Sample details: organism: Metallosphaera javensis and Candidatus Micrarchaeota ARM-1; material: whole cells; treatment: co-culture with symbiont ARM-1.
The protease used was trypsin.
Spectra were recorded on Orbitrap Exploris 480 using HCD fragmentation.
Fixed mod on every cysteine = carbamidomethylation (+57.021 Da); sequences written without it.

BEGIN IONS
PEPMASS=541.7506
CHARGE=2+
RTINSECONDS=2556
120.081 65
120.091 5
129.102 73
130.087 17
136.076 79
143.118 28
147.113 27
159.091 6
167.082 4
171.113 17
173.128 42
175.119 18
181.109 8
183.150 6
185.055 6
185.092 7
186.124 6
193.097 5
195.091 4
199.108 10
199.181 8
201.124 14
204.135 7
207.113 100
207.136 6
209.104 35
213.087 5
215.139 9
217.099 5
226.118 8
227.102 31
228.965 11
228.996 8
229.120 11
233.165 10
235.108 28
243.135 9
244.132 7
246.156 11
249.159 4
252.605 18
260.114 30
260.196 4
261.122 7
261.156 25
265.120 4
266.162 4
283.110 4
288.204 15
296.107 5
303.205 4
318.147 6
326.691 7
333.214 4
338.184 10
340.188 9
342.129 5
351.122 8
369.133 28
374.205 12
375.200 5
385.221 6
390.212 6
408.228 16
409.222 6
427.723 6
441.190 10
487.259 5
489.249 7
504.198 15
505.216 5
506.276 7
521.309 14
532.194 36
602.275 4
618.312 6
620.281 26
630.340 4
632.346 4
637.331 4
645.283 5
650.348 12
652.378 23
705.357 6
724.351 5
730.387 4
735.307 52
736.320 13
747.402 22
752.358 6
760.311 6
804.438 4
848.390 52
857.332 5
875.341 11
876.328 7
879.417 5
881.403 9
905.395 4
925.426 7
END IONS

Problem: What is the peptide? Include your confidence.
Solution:
  SFLDMNEAR (0.99)

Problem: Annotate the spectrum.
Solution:
  120.08 F immonium
  175.12 y1
  207.11 a2
  217.10 b2-H2O
  235.11 b2
  246.16 y2
  375.20 y3
  602.28 y5-H2O
  620.28 y5
  735.31 y6
  848.39 y7